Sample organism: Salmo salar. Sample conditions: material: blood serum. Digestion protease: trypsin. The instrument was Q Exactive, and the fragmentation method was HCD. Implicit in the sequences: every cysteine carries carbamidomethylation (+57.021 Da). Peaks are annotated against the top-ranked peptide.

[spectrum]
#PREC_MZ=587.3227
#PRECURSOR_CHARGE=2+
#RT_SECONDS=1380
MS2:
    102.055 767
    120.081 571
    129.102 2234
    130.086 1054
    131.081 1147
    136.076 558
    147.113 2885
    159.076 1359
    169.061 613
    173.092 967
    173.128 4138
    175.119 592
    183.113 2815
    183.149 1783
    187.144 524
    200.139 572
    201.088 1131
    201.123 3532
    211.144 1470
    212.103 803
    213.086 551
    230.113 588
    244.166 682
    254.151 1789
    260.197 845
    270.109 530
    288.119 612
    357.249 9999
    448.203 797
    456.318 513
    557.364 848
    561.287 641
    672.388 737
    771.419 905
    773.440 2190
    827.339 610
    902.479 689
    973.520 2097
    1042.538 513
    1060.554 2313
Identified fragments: {"357.249": "y3", "173.128": "a2", "201.123": "b2", "147.113": "y1", "183.113": "b2-H2O", "1060.554": "y10", "129.102": "y1-H2O", "773.440": "y7", "973.520": "y9", "254.151": "b3-H2O", "183.149": "int(PL-CO)", "211.144": "int(PL)", "159.076": "int(SA)", "131.081": "int(SA-CO)", "201.088": "int(AE)", "130.086": "y1-NH3", "173.092": "int(AE-CO)", "557.364": "y5", "260.197": "y2", "102.055": "imm(E)", "672.388": "y6", "902.479": "y8", "244.166": "a3", "288.119": "int(SAE)", "270.109": "int(SAE-H2O)", "456.318": "y4", "1042.538": "y10-H2O"}
Proposed sequence: ISAETDTVPLK
P(correct): 0.99
PTMs: none
Precursor mass error: +1.7 ppm
Intensity explained: 86%
Cleavages seen: 10 of 10
Neutral mass: 1172.631 Da